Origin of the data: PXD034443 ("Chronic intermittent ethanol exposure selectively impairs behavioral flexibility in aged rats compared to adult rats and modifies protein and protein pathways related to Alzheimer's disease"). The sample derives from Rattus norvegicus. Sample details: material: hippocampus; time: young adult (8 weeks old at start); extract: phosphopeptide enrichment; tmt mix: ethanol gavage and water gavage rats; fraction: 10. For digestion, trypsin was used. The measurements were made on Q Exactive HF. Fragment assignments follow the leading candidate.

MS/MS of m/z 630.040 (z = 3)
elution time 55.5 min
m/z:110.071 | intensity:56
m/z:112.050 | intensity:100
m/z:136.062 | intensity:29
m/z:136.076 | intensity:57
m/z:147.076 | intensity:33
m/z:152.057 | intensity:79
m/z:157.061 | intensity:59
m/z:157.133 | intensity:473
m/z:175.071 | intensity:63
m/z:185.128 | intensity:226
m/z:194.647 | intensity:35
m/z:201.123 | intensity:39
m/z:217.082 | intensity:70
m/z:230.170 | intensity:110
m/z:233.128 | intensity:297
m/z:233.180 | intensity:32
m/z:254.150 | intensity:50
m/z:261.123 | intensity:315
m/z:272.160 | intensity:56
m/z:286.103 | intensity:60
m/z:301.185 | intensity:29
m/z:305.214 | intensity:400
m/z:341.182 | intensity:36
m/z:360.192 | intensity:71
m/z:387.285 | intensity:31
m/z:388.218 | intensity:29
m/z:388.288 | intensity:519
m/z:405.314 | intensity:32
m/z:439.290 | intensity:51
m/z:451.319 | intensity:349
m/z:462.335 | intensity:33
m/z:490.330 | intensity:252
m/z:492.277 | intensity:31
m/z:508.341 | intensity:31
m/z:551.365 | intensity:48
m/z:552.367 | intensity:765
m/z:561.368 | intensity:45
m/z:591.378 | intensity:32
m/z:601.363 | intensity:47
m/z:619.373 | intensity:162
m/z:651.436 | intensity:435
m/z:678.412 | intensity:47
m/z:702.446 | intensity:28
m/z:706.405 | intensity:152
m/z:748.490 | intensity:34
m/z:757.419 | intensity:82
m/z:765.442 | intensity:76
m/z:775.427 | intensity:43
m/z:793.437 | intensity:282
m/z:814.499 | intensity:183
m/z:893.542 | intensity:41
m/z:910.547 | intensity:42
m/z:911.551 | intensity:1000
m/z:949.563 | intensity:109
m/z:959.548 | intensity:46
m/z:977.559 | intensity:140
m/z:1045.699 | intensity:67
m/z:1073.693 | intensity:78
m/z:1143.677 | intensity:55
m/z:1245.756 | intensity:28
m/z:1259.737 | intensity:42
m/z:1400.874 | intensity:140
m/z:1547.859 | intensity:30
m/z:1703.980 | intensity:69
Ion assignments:
911.551  y5
552.367  y2
157.133  a2
651.436  y3
305.214  whole tag
451.319  y1
261.123  int PY
233.128  int PY-CO
490.330  int GK[TMTpro]
185.128  b2
814.499  y4
619.373  int EGK[TMTpro]
706.405  int SEGK[TMTpro]
977.559  b7
1400.874  y7
949.563  a7
360.192  int PYV
217.082  int SE
1703.980  y10
175.071  int SS
157.061  int SS-H2O
136.076  Y immonium
272.160  b3
254.150  b3-H2O
601.363  int EGK[TMTpro]-H2O
959.548  b7-H2O
893.542  y5-H2O
201.123  int LS
341.182  b4-H2O
462.335  int GK[TMTpro]-CO
147.076  int SS-CO
Top candidate: ALSSEGK[TMTpro]PYVTK[TMTpro]
Estimated probability: 0.99
Could also be: none found
Mods: a TMTpro tag on K7 and a TMTpro tag on K12
Monoisotopic mass: 1887.0963 Da
Share of listed intensity explained: 73%
Bond coverage: 8 of 11